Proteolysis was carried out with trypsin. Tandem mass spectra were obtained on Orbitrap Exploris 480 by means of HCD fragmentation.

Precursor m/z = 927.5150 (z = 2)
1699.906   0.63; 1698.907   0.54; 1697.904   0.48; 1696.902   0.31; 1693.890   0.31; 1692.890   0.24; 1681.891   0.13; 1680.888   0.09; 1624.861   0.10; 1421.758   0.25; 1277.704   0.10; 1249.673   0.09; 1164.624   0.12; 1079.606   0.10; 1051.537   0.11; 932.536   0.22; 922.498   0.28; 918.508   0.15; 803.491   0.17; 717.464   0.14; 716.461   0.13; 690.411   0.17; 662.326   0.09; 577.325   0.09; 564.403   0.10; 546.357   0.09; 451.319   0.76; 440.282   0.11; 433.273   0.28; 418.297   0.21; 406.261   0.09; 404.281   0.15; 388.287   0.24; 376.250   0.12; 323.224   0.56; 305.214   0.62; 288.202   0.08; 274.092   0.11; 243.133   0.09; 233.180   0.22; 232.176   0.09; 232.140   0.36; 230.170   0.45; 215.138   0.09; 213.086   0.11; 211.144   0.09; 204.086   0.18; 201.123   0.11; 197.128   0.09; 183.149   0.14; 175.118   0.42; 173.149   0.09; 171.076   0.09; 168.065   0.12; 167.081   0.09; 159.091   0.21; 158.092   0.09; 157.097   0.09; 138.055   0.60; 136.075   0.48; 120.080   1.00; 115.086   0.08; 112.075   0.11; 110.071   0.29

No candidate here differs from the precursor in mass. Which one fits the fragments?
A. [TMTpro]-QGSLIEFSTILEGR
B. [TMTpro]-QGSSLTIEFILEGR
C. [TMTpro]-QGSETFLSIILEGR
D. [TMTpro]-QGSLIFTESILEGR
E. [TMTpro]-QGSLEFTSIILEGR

It's A: [TMTpro]-QGSLIEFSTILEGR.

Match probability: 0.99
Ion assignments:
  120.080 immonium F
  158.092 y1-NH3
  175.118 y1
  232.140 y2
  305.214 whole tag
  433.273 b1
  577.325 b3
  690.411 b4
  803.491 b5
  918.508 p-H2O(2+)
  922.498 y8
  932.536 b6
  1051.537 y9
  1079.606 b7
  1164.624 y10
  1249.673 b9-H2O
  1277.704 y11
  1421.758 y13